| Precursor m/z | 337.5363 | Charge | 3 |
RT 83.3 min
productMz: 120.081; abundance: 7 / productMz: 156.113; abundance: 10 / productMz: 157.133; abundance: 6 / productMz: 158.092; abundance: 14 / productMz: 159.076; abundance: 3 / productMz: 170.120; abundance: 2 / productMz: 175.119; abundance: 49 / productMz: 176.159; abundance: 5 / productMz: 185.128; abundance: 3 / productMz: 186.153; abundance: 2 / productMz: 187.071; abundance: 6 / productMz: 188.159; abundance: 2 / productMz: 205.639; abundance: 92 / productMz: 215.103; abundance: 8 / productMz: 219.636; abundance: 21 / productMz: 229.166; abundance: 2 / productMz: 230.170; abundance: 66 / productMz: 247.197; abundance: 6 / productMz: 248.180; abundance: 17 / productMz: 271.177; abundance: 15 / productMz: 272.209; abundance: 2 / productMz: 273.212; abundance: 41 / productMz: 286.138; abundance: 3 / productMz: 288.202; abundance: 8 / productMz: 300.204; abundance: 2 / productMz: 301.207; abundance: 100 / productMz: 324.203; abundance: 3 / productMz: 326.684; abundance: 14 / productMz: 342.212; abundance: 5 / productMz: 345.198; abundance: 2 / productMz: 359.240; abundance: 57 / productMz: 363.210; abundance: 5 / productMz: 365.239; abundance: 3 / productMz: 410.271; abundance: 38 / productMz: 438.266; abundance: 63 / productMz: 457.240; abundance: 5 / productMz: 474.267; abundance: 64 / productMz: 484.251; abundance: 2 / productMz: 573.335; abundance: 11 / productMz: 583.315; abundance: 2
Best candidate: (tmt)-AHVDALR
Estimated confidence: 99%
Modified residues: a TMT 6/10/11-plex tag on the N-terminus | Elemental formula: C41[13C]4H76N13[15N]O12 | Calculated monoisotopic mass: 1009.5872 Da | Precursor mass error: -0.1 ppm | Source protein: Apolipoprotein A-I (APOA1, P02647) | Location: 178-184 | Protein's organism: Homo sapiens | Neutral mass: 1009.587 Da | Order taken from the database: none
Matched peaks:
productMz: 120.081; abundance: 7; ann: unassigned / productMz: 156.113; abundance: 10; ann: unassigned / productMz: 157.133; abundance: 6; ann: internal AL-CO / productMz: 158.092; abundance: 14; ann: y1-NH3 / productMz: 159.076; abundance: 3; ann: internal DA-CO / productMz: 170.120; abundance: 2; ann: unassigned / productMz: 175.119; abundance: 49; ann: y1 / productMz: 176.159; abundance: 5; ann: unassigned / productMz: 185.128; abundance: 3; ann: internal AL / productMz: 186.153; abundance: 2; ann: unassigned / productMz: 187.071; abundance: 6; ann: internal DA / productMz: 188.159; abundance: 2; ann: unassigned / productMz: 205.639; abundance: 92; ann: unassigned / productMz: 215.103; abundance: 8; ann: internal VD / productMz: 219.636; abundance: 21; ann: b2++ / productMz: 229.166; abundance: 2; ann: unassigned / productMz: 230.170; abundance: 66; ann: cleaved tag / productMz: 247.197; abundance: 6; ann: unassigned / productMz: 248.180; abundance: 17; ann: unassigned / productMz: 271.177; abundance: 15; ann: y2-NH3 / productMz: 272.209; abundance: 2; ann: unassigned / productMz: 273.212; abundance: 41; ann: a1 / productMz: 286.138; abundance: 3; ann: internal VDA / productMz: 288.202; abundance: 8; ann: y2 / productMz: 300.204; abundance: 2; ann: unassigned / productMz: 301.207; abundance: 100; ann: b1 / productMz: 324.203; abundance: 3; ann: unassigned / productMz: 326.684; abundance: 14; ann: b4++ / productMz: 342.212; abundance: 5; ann: y3-NH3 / productMz: 345.198; abundance: 2; ann: unassigned / productMz: 359.240; abundance: 57; ann: y3 / productMz: 363.210; abundance: 5; ann: unassigned / productMz: 365.239; abundance: 3; ann: unassigned / productMz: 410.271; abundance: 38; ann: a2 / productMz: 438.266; abundance: 63; ann: b2 / productMz: 457.240; abundance: 5; ann: y4-NH3 / productMz: 474.267; abundance: 64; ann: y4 / productMz: 484.251; abundance: 2; ann: unassigned / productMz: 573.335; abundance: 11; ann: y5 / productMz: 583.315; abundance: 2; ann: unassigned

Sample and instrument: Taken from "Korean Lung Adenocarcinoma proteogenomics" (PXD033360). Species of origin: Homo sapiens. Sample conditions: material: lung tissue; clinical group: never-smoker lung adenocarcinoma without EGFR or ALK alteration; extract: tryptic peptides, high-pH reversed-phase fraction, global proteome; fraction: 9. Proteins were subjected to digestion with trypsin. Instrument: Q Exactive (fragmentation by HCD).